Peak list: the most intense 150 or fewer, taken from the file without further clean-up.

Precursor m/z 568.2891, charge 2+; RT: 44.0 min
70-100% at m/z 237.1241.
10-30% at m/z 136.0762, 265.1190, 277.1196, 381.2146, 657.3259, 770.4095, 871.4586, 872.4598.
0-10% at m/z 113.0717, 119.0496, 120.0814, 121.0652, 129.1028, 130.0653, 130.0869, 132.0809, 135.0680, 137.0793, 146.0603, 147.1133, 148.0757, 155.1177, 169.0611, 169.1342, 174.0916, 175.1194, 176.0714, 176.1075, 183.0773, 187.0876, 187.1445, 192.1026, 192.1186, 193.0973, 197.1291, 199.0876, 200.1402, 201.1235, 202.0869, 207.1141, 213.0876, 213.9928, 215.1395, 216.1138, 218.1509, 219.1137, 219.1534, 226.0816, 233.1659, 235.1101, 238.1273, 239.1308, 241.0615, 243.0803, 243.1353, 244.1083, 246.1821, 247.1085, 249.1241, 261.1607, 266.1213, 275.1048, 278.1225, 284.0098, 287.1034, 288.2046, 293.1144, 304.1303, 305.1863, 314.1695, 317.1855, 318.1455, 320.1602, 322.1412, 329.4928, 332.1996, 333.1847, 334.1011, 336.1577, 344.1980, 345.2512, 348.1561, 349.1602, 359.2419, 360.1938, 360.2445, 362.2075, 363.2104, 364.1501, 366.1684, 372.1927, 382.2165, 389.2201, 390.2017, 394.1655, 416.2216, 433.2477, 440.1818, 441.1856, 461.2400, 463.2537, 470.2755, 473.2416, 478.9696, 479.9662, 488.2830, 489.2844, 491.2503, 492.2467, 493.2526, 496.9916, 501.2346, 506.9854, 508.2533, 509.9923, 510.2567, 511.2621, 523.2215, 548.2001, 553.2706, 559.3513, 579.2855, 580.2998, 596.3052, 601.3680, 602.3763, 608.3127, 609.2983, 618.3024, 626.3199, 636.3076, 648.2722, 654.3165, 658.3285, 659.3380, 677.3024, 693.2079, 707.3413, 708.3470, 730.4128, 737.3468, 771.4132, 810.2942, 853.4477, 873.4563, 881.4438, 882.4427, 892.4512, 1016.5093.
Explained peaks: a2 = 237.1241 | y7 = 871.4586 | y5 = 657.3259 | immonium Y = 136.0762 | y3 = 381.2146 | y7 isotope = 872.4598 | b2 = 265.1190 | y6 = 770.4095 | int(FE) = 277.1196 | a2 isotope = 238.1273 | y5 isotope = 658.3285 | b3-H2O = 348.1561 | y4 = 510.2567 | int(FEY) = 440.1818 | y1-H2O = 129.1028 | y1 = 147.1133 | y2 = 218.1509 | int(TL-CO) = 187.1445 | immonium F = 120.0814 | y1-NH3 = 130.0869 | y6 isotope = 771.4132 | y4-H2O = 492.2467 | y3 isotope = 382.2165 | int(TL) = 215.1395 | int(LF) = 261.1607 | int(TLF) = 362.2075 | b3 = 366.1684 | int(LFE) = 390.2017 | int(TLFE) = 491.2503 | int(TL-H2O) = 197.1291 | b2-H2O = 247.1085 | b2 isotope = 266.1213 | int(FE-CO) = 249.1241 | int(LF-CO) = 233.1659 | int(TLF-H2O) = 344.1980 | y4 isotope = 511.2621 | int(FEY) isotope = 441.1856 | y2-H2O = 200.1402 | y7 2nd isotope = 873.4563 | b5 = 626.3199 | int(LFE-H2O) = 372.1927 | y8-H2O = 1016.5093 | int(FE) isotope = 278.1225 | immonium Y isotope = 137.0793 | int(YA-CO) = 207.1141 | y7-H2O = 853.4477 | int(EY) = 293.1144 | int(LFEY) = 553.2706 | y5-H2O++ = 320.1602 | b3-H2O isotope = 349.1602 | b5-H2O = 608.3127 | int(EYA) = 364.1501 | y5 2nd isotope = 659.3380 | y4-H2O isotope = 493.2526 | int(YA) = 235.1101 | b6-H2O = 737.3468 | int(TLF) isotope = 363.2104 | b4-H2O = 461.2400 | int(EY-H2O) = 275.1048 | a2 2nd isotope = 239.1308 | y2-NH3 = 201.1235 | y2 isotope = 219.1534
Likeliest peptide: TYTLFEYAK - 99%
Mods: none | Mass error: +3.4 ppm | Species: Homo sapiens | Measured neutral mass: 1134.564 Da

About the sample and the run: Organism: Homo sapiens. Fragmentation by HCD.